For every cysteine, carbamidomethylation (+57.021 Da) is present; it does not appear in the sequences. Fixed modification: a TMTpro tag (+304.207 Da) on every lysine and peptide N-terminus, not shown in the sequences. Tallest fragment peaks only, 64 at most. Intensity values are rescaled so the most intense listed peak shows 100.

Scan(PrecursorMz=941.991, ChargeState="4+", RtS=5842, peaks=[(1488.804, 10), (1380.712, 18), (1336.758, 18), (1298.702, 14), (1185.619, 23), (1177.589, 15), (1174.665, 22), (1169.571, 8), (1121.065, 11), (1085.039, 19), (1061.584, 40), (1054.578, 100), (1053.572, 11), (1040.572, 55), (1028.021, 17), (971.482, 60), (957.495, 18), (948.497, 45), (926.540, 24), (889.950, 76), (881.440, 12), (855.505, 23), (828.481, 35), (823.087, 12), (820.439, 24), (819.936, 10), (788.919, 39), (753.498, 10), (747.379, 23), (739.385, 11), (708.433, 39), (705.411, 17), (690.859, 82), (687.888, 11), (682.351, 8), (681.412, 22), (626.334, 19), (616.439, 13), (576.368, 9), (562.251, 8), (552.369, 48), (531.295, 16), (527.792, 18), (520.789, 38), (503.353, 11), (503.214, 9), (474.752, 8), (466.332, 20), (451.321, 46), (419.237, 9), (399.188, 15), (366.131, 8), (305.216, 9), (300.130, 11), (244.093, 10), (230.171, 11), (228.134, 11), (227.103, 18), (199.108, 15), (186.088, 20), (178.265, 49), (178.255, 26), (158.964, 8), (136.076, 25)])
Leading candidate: VVLHDGDPNEPVSDYINANIIMPEFETK - near certain, 99%
Modified residues: only the fixed ones
Chemical formula: C156[13C]14H264N36[15N]4O53S
Intensity explained: 65%
Cleavages seen: 20 of 27
Protein: Tyrosine-protein phosphatase non-receptor type 11 (Ptpn11, P35235)
Position in protein: 290-317
Measured neutral mass: 3763.935 Da
Fragment matches: 136.08 -> imm(Y), 186.09 -> NA internal, 199.11 -> EP-CO internal, 227.10 -> EP internal, 228.13 -> IN internal, 244.09 -> NE internal, 300.13 -> NAN internal, 305.22 -> whole tag, 366.13 -> SDY internal, 399.19 -> PVSD internal, 451.32 -> y(1), 503.21 -> PEFE internal, 503.35 -> b(2), 520.79 -> b(7)(2+), 527.79 -> y(6)(2+), 552.37 -> y(2), 562.25 -> PVSDY internal, 616.44 -> b(3), 626.33 -> b(9)(2+), 681.41 -> y(3), 682.35 -> b(10)-NH3(2+), 690.86 -> b(10)(2+), 739.39 -> b(11)(2+), 753.50 -> b(4), 788.92 -> b(12)(2+), 828.48 -> y(4), 881.44 -> b(14)-NH3(2+), 889.95 -> b(14)(2+), 971.48 -> b(15)(2+), 1028.02 -> b(16)(2+), 1040.57 -> b(7), 1054.58 -> y(6), 1085.04 -> b(17)(2+), 1177.59 -> b(19)(2+), 1185.62 -> y(7), 1298.70 -> y(8), 1380.71 -> b(10)

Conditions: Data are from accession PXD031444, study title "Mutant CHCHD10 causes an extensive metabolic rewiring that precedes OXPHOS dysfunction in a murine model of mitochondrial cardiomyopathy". Sample species: Mus musculus. Recorded for this sample: material: heart. Proteolytic enzyme: trypsin. Fragmentation was carried out by HCD, with Orbitrap Fusion Lumos as the instrument.